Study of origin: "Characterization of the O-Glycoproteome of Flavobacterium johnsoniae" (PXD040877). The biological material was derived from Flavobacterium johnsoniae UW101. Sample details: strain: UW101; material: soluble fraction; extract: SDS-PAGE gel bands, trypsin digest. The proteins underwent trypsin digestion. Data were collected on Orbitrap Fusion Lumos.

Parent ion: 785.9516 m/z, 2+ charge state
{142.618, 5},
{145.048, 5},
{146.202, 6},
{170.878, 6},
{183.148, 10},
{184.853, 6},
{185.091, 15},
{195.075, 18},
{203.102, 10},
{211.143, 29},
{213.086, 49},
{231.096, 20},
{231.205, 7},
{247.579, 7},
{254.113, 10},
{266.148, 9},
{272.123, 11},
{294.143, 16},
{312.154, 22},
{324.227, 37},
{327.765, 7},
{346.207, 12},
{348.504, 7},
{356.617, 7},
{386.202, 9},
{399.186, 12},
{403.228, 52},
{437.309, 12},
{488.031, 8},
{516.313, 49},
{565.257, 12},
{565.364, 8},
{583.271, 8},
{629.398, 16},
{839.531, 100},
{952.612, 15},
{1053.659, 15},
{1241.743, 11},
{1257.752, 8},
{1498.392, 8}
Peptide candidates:
1. ETVSTTLPLIIGAQK [secure, 99%]
PTMs: none | Elemental formula: C70H123N17O23 | Protein match: Electron transfer flavoprotein subunit beta (Fjoh_1474, A5FJW1) | Residues: 162-176 | Taxon: Flavobacterium johnsoniae
What each peak is:
y8	839.531
y4	403.228
b2-H2O	213.086
y5	516.313
LPL internal	324.227
LP internal	211.143
b3-H2O	312.154
b2	231.096
y6	629.398
y10	1053.659
y9	952.612
b4-H2O	399.186
LPLI internal	437.309
y3	346.207
y12	1241.743
a2	203.102
LP-CO internal	183.148
y4-NH3	386.202
PLIIGA internal	565.364